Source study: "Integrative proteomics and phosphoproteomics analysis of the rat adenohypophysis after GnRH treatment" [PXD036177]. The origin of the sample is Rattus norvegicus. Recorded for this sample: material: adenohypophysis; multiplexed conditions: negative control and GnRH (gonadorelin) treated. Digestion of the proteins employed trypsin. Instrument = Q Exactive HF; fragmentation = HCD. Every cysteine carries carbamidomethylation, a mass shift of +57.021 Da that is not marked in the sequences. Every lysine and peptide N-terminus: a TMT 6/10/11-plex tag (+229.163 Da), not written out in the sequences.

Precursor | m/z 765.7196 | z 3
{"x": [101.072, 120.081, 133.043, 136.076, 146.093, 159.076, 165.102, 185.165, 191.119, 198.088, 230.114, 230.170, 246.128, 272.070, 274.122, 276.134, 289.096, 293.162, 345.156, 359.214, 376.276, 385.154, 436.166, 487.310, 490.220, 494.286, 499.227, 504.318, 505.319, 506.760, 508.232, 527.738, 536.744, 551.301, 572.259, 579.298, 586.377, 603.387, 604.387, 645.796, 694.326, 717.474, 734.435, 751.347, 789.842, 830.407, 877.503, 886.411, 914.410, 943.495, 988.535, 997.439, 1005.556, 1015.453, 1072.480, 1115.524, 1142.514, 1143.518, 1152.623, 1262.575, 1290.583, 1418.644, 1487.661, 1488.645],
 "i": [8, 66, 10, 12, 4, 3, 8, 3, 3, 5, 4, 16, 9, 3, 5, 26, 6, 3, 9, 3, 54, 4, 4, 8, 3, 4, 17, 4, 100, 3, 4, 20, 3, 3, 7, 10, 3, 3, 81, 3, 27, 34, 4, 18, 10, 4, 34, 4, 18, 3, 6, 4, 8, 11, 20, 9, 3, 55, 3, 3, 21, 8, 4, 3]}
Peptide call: EGYN(deam)GYTGAFQCLVEK - confident, 99%
Formula: C97[13C]8H157N21[15N]2O32S
Matched intensity: 83%
Annotated peaks: 376.276 = y1 | 505.319 = y2 | 604.387 = y3 | 717.474 = y4 | 877.503 = y5 | 1005.556 = y6 | 1152.623 = y7 | 359.214 = b1 | 579.298 = b3 | 694.326 = b4 | 751.347 = b5 | 914.410 = b6 | 1015.453 = b7 | 1072.480 = b8 | 1143.518 = b9 | 1290.583 = b10 | 1418.644 = b11 | 487.310 = y2-H2O | 586.377 = y3-H2O | 988.535 = y6-NH3 | 997.439 = b7-H2O | 551.301 = a3 | 886.411 = a6 | 1115.524 = a9 | 159.076 = int TG | 230.114 = int TGA | 246.128 = int CL-CO | 274.122 = int CL | 276.134 = int FQ | 289.096 = int QC | 436.166 = int FQC | 101.072 = immonium Q | 120.081 = immonium F | 133.043 = immonium C(cam) | 136.076 = immonium Y | 230.170 = whole tag